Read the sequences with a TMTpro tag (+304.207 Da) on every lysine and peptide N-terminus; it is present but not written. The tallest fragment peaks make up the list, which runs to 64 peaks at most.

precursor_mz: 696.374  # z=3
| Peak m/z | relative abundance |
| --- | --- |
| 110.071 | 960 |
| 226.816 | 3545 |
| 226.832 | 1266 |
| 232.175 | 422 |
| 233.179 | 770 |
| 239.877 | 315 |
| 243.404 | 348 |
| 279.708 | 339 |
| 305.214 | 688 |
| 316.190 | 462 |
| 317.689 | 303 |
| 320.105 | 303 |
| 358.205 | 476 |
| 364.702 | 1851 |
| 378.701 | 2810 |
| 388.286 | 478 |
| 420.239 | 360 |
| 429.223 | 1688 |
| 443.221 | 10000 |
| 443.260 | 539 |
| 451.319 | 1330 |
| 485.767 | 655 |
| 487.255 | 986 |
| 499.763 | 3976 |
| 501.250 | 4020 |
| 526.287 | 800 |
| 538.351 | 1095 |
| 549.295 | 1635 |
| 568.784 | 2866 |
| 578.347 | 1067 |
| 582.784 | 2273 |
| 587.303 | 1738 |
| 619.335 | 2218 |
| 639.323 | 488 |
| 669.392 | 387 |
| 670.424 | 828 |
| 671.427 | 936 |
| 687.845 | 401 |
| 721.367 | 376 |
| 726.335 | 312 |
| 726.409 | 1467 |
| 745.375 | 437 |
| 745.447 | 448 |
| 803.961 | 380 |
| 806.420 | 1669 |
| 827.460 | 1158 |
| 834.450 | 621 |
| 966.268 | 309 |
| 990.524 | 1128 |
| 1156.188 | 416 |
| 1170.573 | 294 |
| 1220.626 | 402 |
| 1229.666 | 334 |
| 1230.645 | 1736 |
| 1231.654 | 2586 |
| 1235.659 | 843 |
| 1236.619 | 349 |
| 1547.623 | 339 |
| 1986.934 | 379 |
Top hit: DAAGHELVYTGMSK
Reliability: 99%
Intensity explained: 42%
Bonds covered: 11 of 13
Residues the ladder does not order: A2-G4
Peak annotations: immonium H 110.071; cleaved tag 305.214; b5++ 378.701; b1 420.239; b6++ 443.221; y1 451.319; y6-NH3++ 487.255; b7++ 499.763; y2 538.351; b8++ 549.295; b4 619.335; y3 669.392; y4 726.409; y5 827.460; y6 990.524

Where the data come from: Protein digestion was performed with trypsin. Instrument of acquisition: Orbitrap Fusion Lumos.